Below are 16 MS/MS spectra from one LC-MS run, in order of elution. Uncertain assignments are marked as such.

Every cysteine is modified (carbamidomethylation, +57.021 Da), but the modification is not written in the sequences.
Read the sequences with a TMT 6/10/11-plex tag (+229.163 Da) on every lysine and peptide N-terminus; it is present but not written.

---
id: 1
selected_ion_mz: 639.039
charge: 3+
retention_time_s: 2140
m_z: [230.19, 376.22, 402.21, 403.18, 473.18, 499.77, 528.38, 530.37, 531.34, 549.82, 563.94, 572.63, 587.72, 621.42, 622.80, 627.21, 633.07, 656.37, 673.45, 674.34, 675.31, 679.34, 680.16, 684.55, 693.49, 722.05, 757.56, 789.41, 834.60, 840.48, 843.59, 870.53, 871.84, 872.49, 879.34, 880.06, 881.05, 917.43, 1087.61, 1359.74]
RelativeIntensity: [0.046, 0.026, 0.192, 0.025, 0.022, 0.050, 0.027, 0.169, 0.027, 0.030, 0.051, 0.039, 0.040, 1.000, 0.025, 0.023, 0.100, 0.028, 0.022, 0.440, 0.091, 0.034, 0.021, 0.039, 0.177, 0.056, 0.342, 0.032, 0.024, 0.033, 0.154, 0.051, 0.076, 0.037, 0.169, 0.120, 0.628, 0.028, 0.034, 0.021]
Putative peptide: not identified
Observed mass: 1914.095 Da

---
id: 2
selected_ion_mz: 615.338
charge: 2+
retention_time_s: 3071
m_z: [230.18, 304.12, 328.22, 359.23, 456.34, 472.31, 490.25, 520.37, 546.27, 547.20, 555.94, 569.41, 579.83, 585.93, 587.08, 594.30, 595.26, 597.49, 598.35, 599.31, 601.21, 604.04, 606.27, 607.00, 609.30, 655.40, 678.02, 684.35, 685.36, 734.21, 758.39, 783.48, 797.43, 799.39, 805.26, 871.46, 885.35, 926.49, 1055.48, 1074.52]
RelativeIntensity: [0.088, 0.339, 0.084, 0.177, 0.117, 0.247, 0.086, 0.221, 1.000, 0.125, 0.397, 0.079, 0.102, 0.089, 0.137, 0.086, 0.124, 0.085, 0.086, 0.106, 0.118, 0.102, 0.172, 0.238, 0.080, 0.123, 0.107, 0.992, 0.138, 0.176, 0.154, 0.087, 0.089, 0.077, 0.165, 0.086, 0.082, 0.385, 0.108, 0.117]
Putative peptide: ELPN(deam)IEER
Est. probability: 0.99
Cleavages seen: 7 of 7
Taxon: Homo sapiens
Observed mass: 1228.661 Da
Ions assigned: {"y(2)": 304.12, "y(4)": 546.27, "y(6)": 758.39, "y(7)": 871.46, "b(1)": 359.23, "b(2)": 472.31, "b(3)": 569.41, "b(4)": 684.35, "b(5)": 797.43, "b(6)": 926.49, "b(7)": 1055.48, "parent-H2O++": 606.27, "y(4) M+1": 547.20, "b(4) M+1": 685.36}

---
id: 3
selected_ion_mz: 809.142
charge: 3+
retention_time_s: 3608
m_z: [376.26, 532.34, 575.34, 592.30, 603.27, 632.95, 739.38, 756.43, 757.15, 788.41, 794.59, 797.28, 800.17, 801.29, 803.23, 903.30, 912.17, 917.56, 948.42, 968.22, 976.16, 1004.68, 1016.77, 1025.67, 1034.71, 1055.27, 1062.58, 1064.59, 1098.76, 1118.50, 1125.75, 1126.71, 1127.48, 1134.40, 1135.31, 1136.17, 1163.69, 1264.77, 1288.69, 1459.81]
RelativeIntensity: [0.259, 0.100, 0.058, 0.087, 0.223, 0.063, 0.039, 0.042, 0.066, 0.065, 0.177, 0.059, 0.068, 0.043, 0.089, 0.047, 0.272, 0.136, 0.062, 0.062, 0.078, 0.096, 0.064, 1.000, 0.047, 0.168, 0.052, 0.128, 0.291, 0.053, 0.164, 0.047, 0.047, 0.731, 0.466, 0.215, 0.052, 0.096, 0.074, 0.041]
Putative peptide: not identified
Observed mass: 2424.404 Da

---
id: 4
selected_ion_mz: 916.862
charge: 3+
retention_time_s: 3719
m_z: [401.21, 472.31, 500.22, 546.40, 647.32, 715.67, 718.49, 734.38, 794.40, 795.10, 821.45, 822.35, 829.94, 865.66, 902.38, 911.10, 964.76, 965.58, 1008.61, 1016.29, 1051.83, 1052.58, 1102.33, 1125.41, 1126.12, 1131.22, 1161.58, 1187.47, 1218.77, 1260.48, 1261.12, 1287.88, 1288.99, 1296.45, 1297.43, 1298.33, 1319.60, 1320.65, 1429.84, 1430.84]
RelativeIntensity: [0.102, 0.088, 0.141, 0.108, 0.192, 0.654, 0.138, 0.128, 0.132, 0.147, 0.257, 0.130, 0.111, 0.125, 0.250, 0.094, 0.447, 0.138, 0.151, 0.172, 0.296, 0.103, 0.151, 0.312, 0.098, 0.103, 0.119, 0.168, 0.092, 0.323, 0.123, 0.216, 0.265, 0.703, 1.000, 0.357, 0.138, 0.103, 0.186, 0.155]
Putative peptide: GNVFSSPTAAGTPNKE(me)TAGLK
Est. probability: 0.85
Cleavages seen: 13 of 20
Taxon: Homo sapiens
Observed mass: 2747.564 Da
Ions assigned: {"y(3)": 546.40, "y(5)": 718.49, "y(7)": 1218.77, "y(9)": 1429.84, "y(9)++": 715.67, "y(11)++": 794.40, "y(12)++": 829.94, "y(13)++": 865.66, "y(15)++": 964.76, "y(17)++": 1051.83, "y(18)++": 1125.41, "b(2)": 401.21, "b(3)": 500.22, "b(4)": 647.32, "b(5)": 734.38, "b(10)": 1161.58, "b(12)": 1319.60, "b(16)++": 1016.29, "b(18)++": 1102.33, "b(20)++": 1187.47, "a(3) or y(2)-NH3": 472.31, "parent-H2O+++": 911.10, "b(12) M+1": 1320.65, "y(9) M+1": 1430.84}

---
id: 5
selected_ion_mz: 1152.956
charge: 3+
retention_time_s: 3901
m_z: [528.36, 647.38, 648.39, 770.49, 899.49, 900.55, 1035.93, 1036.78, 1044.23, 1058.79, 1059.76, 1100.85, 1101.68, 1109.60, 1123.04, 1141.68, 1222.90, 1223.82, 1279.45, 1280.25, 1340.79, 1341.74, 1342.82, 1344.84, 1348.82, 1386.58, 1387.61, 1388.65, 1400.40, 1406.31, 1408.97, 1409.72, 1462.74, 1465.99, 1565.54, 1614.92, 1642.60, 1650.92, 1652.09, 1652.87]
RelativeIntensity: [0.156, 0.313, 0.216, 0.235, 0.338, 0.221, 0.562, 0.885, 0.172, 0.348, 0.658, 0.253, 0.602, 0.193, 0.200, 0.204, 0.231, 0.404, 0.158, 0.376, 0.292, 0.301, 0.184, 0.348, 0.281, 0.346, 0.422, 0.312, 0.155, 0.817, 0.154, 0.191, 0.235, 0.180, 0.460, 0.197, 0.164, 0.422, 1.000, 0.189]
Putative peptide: VAQLEAQCQEPCKDTVQIHDITGK isolated at M+1
Est. probability: 0.65
Close rivals: VAQLEAQCQEPCKDTVQ(deam)IHDITGK (prob. 0.15)
The extra dalton could be deamidation or an isotope peak.
Observed mass: 3455.846 Da (M+1 peak)
Ions assigned under the best match: {"y(4)": 647.38, "y(6)": 899.49, "y(10)": 1340.79, "y(14)++": 1035.93, "b(3)": 528.36, "b(5)": 770.49, "b(10)": 1386.58, "b(14)++": 1058.79, "b(17)++": 1222.90, "b(18)++": 1279.45, "y(6) M+1": 900.55, "y(10) M+1": 1341.74}

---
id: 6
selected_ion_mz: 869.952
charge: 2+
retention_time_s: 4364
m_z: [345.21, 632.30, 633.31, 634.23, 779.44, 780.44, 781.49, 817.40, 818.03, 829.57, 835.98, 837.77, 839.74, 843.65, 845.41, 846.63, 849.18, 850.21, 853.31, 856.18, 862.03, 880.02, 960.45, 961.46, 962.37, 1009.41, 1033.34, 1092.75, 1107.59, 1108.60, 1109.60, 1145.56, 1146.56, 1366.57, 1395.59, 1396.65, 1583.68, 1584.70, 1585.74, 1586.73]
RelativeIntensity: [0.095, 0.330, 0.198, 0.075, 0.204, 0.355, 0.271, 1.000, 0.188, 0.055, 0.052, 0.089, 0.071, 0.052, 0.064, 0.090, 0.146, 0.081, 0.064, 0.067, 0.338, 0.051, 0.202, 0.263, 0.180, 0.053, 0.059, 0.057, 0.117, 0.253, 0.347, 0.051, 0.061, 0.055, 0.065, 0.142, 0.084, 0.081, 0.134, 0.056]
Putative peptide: DATDVNDALGYVTR
Est. probability: 0.70
Observed mass: 1737.889 Da
Ions assigned: {"y(7)": 779.44, "y(10)": 1107.59, "b(1)": 345.21, "b(4)": 632.30, "b(6)": 845.41, "b(7)": 960.45, "a(6)": 817.40}

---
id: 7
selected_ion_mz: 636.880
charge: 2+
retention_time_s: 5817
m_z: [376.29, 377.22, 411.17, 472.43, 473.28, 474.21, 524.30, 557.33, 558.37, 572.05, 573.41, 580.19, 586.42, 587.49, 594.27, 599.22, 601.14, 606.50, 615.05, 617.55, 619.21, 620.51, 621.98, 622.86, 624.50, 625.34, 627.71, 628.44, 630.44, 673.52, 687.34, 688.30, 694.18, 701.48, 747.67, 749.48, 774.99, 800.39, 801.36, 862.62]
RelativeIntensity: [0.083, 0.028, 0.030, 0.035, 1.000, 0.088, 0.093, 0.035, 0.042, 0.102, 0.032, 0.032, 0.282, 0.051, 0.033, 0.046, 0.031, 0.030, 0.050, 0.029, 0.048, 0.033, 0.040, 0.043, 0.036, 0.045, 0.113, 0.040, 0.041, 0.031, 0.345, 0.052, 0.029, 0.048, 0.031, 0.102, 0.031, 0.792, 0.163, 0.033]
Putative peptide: LERATPAER isolated at M+1
Est. probability: 0.40
Observed mass: 1271.745 Da (M+1 peak)
Ions assigned: {"y(5)": 573.41, "y(7)": 800.39, "b(3)": 628.44, "parent-H2O++": 627.71, "y(7) M+1": 801.36}

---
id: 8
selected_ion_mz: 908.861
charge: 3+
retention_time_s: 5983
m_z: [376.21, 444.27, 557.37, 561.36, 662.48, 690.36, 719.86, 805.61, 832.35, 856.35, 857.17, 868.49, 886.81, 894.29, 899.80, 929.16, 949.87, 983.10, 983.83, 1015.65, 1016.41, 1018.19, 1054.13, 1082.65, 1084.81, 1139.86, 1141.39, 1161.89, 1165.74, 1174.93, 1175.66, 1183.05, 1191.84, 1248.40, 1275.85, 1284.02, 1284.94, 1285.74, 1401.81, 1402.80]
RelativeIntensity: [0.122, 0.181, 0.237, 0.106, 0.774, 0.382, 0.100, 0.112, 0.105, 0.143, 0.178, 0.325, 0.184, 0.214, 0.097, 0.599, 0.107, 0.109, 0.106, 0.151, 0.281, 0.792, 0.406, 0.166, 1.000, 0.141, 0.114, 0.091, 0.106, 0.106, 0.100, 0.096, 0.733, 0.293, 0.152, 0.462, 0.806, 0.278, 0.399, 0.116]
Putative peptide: not identified
Observed mass: 2723.561 Da

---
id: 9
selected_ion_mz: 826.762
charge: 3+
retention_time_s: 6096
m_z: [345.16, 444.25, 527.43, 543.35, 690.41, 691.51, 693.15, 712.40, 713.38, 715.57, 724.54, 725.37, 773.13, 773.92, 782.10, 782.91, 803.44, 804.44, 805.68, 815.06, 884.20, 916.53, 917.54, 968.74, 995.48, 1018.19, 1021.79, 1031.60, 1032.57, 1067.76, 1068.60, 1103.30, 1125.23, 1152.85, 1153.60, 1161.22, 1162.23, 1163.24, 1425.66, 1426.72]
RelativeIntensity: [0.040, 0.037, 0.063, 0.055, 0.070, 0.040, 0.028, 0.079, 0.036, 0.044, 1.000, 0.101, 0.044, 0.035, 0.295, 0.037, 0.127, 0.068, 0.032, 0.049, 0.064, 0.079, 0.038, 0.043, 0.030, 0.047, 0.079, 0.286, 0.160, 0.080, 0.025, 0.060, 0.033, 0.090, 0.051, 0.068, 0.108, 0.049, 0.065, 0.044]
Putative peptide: not identified
Observed mass: 2477.264 Da

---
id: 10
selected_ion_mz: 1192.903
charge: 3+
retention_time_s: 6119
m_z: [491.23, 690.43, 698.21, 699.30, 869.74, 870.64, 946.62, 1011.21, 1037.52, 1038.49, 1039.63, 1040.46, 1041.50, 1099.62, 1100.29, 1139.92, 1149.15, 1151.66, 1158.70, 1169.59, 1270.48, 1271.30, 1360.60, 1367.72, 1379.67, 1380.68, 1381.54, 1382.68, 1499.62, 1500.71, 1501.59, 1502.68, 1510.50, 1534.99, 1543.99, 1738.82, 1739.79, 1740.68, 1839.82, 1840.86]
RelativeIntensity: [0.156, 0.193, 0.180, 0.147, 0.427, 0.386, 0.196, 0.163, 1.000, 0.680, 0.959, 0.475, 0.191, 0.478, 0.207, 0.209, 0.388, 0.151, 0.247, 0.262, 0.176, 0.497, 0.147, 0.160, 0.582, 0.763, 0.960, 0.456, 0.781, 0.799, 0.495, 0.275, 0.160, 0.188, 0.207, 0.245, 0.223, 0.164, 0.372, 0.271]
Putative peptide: LYQSAGGMPGGMPGGFPGGGAPPSGGASSGPTIEEVD isolated at M+1
Est. probability: 0.40
Close rivals: LYQ(deam)SAGGMPGGMPGGFPGGGAPPSGGASSGPTIEEVD (prob. 0.10)
The extra dalton could be deamidation or an isotope peak.
Observed mass: 3575.687 Da (M+1 peak)
Ions assigned under the best match: {"y(4)": 491.23, "y(16)": 1499.62, "b(8)": 1037.52, "b(12)": 1379.67, "b(12)++": 690.43, "b(18)++ or y(9)": 946.62, "b(8) M+1": 1038.49, "y(16) M+1": 1500.71}

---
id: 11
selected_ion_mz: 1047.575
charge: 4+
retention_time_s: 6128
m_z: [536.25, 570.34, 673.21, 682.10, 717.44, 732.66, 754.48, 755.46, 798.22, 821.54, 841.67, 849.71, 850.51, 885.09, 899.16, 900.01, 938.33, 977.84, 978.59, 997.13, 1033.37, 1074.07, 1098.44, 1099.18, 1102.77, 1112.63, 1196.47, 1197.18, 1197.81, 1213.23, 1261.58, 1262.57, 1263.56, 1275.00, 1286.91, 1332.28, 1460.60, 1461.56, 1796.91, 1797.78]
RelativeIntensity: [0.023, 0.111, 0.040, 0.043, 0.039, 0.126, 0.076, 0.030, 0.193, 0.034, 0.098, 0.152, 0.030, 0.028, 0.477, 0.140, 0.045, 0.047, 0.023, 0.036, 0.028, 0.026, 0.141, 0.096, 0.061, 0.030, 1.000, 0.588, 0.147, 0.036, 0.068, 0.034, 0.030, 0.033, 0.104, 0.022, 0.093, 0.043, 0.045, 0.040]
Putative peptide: EEGPYEVEVTYDGVPVPGSPFPLE(me)AVAPTKPSK
Est. probability: 0.30
Observed mass: 4186.271 Da
Ions assigned: {"y(14)++": 977.84, "y(17)++": 1098.44, "y(17)+++": 732.66, "y(19)++": 1196.47, "b(7)": 1033.37, "b(9)": 1261.58, "b(14)": 1796.91, "b(14)++": 899.16, "b(16)++": 997.13, "b(18)++": 1074.07, "y(19)+++ or y(11)-H2O++": 798.22, "b(13)++ or y(21)+++": 849.71, "b(9) M+1": 1262.57, "b(14) M+1": 1797.78}

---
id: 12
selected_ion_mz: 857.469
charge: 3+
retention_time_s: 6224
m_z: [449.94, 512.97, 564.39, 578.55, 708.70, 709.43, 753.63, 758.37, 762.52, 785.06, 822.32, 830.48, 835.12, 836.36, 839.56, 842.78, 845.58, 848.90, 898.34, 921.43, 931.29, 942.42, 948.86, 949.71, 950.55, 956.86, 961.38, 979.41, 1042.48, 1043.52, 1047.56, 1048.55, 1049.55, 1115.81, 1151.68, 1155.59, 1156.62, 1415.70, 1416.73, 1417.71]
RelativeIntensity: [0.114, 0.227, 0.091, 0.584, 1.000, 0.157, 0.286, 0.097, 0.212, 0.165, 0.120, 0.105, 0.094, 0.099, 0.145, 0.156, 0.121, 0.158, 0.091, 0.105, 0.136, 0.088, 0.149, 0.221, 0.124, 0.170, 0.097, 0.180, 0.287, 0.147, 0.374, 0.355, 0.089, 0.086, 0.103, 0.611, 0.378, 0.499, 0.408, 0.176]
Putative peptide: ASGPGLN(deam)ASGIPASLPVEFTIDAR
Est. probability: 0.50
Observed mass: 2569.385 Da
Ions assigned: {"y(9)": 1047.56, "y(13)": 1415.70, "y(13)++": 708.70, "b(8)": 898.34, "b(8)++": 449.94, "b(10)": 1042.48, "b(11)": 1155.59, "b(11)++": 578.55, "b(15)++": 762.52, "b(15)-H2O++": 753.63, "b(10) M+1": 1043.52, "b(11) M+1": 1156.62, "y(13) M+1": 1416.73}

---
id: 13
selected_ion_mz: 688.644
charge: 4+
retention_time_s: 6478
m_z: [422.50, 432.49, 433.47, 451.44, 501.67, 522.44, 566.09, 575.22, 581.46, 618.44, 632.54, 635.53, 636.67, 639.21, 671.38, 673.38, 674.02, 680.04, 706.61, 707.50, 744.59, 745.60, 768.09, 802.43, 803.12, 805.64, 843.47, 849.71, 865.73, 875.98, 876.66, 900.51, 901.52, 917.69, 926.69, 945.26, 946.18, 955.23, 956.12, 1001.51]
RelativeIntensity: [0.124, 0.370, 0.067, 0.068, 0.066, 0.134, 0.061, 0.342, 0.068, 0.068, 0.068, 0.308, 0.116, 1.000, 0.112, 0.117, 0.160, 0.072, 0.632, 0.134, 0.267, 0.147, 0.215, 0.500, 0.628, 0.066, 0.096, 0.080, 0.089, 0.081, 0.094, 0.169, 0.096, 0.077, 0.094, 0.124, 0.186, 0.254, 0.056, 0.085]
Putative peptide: none found
Observed mass: 2750.547 Da

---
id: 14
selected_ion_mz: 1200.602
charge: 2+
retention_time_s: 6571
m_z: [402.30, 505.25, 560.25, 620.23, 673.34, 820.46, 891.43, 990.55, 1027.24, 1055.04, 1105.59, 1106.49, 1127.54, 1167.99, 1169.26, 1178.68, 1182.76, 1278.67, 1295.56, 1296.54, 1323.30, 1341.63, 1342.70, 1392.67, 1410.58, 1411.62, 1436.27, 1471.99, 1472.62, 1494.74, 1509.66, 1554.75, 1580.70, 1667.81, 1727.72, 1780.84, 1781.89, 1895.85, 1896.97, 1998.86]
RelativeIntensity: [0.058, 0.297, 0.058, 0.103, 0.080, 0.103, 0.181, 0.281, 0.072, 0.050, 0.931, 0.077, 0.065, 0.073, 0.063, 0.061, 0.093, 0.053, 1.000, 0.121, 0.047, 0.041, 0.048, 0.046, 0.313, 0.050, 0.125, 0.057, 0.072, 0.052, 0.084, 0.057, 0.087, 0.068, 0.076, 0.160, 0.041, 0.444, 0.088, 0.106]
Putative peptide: GDSALFAVN(deam)GFNMLIN(deam)GGSER
Est. probability: 0.99
Cleavages seen: 11 of 20
Taxon: Homo sapiens
Observed mass: 2399.189 Da
Ions assigned: {"y(5)": 505.25, "y(6)": 620.23, "y(12)": 1295.56, "y(13)": 1410.58, "y(14)": 1509.66, "y(15)": 1580.70, "y(16)": 1727.72, "y(19)": 1998.86, "b(2)": 402.30, "b(4)": 560.25, "b(5)": 673.34, "b(6)": 820.46, "b(7)": 891.43, "b(8)": 990.55, "b(9)": 1105.59, "b(13)": 1554.75, "b(14)": 1667.81, "b(15)": 1780.84, "b(16)": 1895.85, "y(12)-NH3": 1278.67, "y(13)-H2O": 1392.67, "b(9) M+1": 1106.49, "y(12) M+1": 1296.54, "y(13) M+1": 1411.62, "b(15) M+1": 1781.89, "b(16) M+1": 1896.97}

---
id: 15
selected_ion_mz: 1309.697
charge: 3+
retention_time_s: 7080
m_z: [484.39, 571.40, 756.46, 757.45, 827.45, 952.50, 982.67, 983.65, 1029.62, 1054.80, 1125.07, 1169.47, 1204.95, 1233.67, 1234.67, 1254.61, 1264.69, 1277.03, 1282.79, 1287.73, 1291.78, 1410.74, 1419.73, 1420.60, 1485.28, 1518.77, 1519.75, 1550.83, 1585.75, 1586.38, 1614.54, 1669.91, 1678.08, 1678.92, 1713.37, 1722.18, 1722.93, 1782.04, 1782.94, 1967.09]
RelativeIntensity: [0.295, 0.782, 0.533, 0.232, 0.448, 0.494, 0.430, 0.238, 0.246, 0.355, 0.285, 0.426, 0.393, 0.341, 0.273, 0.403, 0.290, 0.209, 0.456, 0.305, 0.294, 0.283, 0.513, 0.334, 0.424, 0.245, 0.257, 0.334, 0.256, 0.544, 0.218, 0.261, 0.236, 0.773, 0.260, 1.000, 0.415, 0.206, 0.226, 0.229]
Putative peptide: AQAALQAVNSVQSGN(deam)LALAASAAAVDAGM(ox)AMAGQSPVLR
Est. probability: 0.65
Close rivals: AQAALQAVNSVQ(deam)SGNLALAASAAAVDAGM(ox)AMAGQSPVLR (prob. 0.05)
Same sequence; the site is what is uncertain.
Observed mass: 3926.069 Da
Ions assigned under the best match: {"y(4)": 484.39, "y(7)": 756.46, "y(8)": 827.45, "y(10)": 1029.62, "y(12)": 1233.67, "y(14)": 1419.73, "y(15)": 1518.77, "b(8)": 982.67, "b(11)": 1282.79, "b(12)": 1410.74, "b(15)": 1669.91, "b(18)": 1967.09, "b(23)++": 1169.47, "b(24)++": 1204.95, "b(25)++": 1254.61, "b(30)++": 1485.28, "b(31)++": 1550.83, "b(32)++": 1586.38, "b(35)++": 1722.18, "b(11)-H2O": 1264.69, "b(22)-H2O++": 1125.07, "b(35)-H2O++": 1713.37, "y(5) or b(4)": 571.40, "y(35)++ or b(34)++": 1678.92, "y(7) M+1": 757.45, "b(8) M+1": 983.65, "y(12) M+1": 1234.67, "y(14) M+1": 1420.60, "y(15) M+1": 1519.75}

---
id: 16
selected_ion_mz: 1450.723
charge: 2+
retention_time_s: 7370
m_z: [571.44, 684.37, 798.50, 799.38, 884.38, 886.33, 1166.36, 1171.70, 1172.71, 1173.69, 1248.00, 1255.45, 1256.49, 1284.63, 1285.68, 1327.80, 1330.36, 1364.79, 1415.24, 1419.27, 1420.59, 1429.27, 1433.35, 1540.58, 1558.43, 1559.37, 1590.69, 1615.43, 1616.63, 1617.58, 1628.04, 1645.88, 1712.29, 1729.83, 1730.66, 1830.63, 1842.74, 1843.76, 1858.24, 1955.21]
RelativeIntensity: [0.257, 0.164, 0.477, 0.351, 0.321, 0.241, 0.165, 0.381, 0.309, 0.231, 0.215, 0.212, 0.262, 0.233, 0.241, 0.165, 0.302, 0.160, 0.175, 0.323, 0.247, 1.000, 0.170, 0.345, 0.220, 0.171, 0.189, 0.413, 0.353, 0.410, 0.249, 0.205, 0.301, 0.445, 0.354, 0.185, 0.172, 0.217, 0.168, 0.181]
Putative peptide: VIEIN(deam)PYLLGTMAGGAADCSFWER
Est. probability: 0.30
Observed mass: 2899.431 Da
Ions assigned: {"y(6)": 884.38, "y(11)": 1255.45, "y(14)": 1558.43, "y(15)": 1615.43, "b(3)": 571.44, "b(4)": 684.37, "b(9)": 1285.68, "b(13)": 1645.88, "y(14) M+1": 1559.37, "y(15) M+1": 1616.63}

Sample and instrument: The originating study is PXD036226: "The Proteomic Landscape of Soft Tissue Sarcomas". Organism of origin: Homo sapiens. Sample details: material: formalin-fixed paraffin-embedded tumour tissue; clinical group: soft tissue sarcoma; mixed: 10 sarcoma patient samples plus pooled reference; fraction: high-pH fraction 04. Digestion: trypsin. Measured on Orbitrap Fusion Lumos (CID). The fragment scans are low resolution (about ±0.5 m/z).